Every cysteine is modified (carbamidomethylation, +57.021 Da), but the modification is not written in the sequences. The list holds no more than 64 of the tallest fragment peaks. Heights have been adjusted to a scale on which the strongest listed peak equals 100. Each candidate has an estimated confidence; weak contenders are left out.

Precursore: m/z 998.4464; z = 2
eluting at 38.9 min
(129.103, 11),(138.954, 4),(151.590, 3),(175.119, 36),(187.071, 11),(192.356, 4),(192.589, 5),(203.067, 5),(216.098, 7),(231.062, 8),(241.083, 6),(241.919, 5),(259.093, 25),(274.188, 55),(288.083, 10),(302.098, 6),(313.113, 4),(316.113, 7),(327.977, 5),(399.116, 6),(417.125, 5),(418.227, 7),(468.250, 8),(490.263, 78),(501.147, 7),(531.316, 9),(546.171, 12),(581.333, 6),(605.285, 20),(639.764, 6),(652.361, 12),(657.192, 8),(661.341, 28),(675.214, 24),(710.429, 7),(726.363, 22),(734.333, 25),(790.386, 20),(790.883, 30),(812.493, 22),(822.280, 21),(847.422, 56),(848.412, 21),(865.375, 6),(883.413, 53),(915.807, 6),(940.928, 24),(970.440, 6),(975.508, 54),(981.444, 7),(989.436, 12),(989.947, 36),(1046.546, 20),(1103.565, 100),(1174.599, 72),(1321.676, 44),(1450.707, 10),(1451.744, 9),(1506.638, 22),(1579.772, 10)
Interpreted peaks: y1 +R 175.119; y2 +V 274.188; y4 +SE 490.263; y5 +D 605.285; y6 +E 734.333; y7 +L 847.422; y8 +K 975.508; y9 +A 1046.546; y10 +G 1103.565; y11 +A 1174.599; y12 +F 1321.676; y12++ 661.341; y13 +E 1450.707; y14 +E 1579.772; y14++ 790.386; y16++ +GE 883.413; y17++ +D 940.928; b2 +DD 231.062; b3 +G 288.083; b4 +E 417.125; b5 +E 546.171; b6 +E 675.214; b7 +F 822.280; b14 1506.638; b4-H2O 399.116; b6-H2O 657.192; a2 203.067; precursor-H2O++ 989.436; int. GE 187.071; int. EE-H2O 241.083; int. EE 259.093; int. DGE 302.098; int. GEE 316.113; y14++ 13C 790.883
Rank 1: DDGEEEFAGAKLEDSEVR (confidence 99%)
Modified residues: none | Molecular formula: C82H126N22O36 | Matched intensity: 79% | From protein: Cell cycle and apoptosis regulator protein 2 (CCAR2, Q8N163) | Protein positions: 657-674 | Species: Homo sapiens | Neutral mass: 1994.878 Da | Order not fixed by the main ion series: S15-E16

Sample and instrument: Origin (species): Homo sapiens. The proteins underwent trypsin digestion. MS/MS fragmentation: HCD.